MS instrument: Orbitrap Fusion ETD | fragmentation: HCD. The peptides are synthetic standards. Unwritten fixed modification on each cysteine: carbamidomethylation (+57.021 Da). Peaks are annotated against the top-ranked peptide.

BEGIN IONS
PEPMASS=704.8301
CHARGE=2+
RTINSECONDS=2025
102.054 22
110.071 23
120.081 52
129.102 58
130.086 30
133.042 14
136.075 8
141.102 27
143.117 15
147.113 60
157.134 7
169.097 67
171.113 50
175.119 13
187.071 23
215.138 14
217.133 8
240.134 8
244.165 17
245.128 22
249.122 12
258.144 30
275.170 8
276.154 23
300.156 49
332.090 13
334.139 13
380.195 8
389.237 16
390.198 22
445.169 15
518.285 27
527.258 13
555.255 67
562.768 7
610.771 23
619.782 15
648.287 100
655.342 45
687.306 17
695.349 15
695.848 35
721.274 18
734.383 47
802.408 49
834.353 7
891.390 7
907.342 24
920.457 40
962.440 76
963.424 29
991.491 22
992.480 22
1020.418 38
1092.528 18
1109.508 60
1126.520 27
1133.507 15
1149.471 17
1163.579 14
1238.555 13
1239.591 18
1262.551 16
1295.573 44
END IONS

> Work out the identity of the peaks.
y1 +K = 147.113; y2 +E = 276.154; y3 +I = 389.237; y4 +E = 518.285; y5 +H = 655.342; y6 +F = 802.408; y7 +C = 962.440; y8 +F = 1109.508; y8^2+ = 555.255; y9 +E = 1238.555; y9^2+ = 619.782; y10 +G = 1295.573; y10^2+ = 648.287; b2 +IG = 171.113; b3 +E = 300.156; b7 = 891.390; b8 +E = 1020.418; b9 +I = 1133.507; b10 +E = 1262.551; y1-H2O = 129.102; y1-NH3 = 130.086; y2-H2O = 258.144; y9-H2O^2+ = 610.771; a2 = 143.117; internal GE = 187.071; internal GEF = 334.139; internal HEI = 380.195; internal CFH = 445.169; internal FHEI = 527.258; E immonium = 102.054; H immonium = 110.071; F immonium = 120.081; C(cam) immonium = 133.042

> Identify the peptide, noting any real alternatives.
* IGEFCFHEIEK (near certain, 99%)

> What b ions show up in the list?
b2, b3, b7, b8, b9 and b10.

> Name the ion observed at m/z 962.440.
m/z 962.440 is labelled y7, which refers to the last 7 residues (CFHEIEK), charge 1+.

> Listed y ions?
y1, y2, y3, y4, y5, y6, y7, y8, y9 and y10.